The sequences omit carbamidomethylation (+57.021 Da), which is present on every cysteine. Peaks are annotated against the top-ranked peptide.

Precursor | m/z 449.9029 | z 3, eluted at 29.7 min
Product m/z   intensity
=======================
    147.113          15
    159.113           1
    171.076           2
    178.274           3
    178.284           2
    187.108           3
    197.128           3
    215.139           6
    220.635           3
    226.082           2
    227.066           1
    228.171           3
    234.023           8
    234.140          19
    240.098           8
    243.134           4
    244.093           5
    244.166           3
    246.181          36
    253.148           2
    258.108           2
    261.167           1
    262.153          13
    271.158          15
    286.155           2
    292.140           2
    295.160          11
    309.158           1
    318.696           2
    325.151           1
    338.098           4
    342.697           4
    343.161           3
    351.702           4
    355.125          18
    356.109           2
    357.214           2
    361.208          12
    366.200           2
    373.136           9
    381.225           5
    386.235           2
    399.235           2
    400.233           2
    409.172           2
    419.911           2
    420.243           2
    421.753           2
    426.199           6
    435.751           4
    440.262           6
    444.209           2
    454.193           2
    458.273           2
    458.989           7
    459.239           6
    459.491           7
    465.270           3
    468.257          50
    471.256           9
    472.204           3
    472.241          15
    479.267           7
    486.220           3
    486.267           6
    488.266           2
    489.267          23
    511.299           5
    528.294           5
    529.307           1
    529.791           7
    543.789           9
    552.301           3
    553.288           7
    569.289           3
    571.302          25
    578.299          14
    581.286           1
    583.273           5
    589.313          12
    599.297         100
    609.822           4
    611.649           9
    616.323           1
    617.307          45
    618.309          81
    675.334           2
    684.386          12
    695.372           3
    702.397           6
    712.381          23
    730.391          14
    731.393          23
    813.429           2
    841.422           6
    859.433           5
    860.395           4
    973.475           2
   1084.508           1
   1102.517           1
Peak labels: y1 +K at 147.113, y2 +V at 246.181, y3 +D at 361.208, y4 +Q at 489.267, y5 +E at 618.309, y6 +I at 731.393, y6^2 at 366.200, y9^2 +RSM at 553.288, b2 +EL at 243.134, b3 +R at 399.235, b4 +S at 486.267, b5 +M at 617.307, b5^2 at 309.158, b6 +I at 730.391, b7 +E at 859.433, b9 +QD at 1102.517, y2-18 at 228.171, y4-18 at 471.256, y4-17 at 472.241, b3-18 at 381.225, b4-18 at 468.257, b5-18 at 599.297, b6-18 at 712.381, b7-18 at 841.422, b9-18 at 1084.508, a2 at 215.139, a4 at 458.273, a5 at 589.313, a6 at 702.397, internal EQ-18 at 240.098, internal QD at 244.093, internal EQ at 258.108, internal QDV at 343.161, internal EQD-18 at 355.125, internal EQD at 373.136, internal EQDV at 472.204, internal IEQD at 486.220, internal LRSM at 488.266
Top hit: ELRSMIEQDVK
Match probability: 0.99
Runners-up: none
Chemical formula: C56H98N16O20S; Monoisotopic mass: 1346.6864 Da; Intensity explained: 66%; Cleavages seen: 9 of 10; Neutral mass: 1346.687 Da; Stretches of unproven order: E1-L2

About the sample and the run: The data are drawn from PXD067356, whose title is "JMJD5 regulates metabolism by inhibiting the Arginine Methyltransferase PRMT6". Organisms in this study: Homo sapiens and Mus musculus. Conditions of this sample: genotype: JMJD5 wild type. Proteolytic enzyme: trypsin. These are HCD spectra acquired on Orbitrap Fusion Lumos.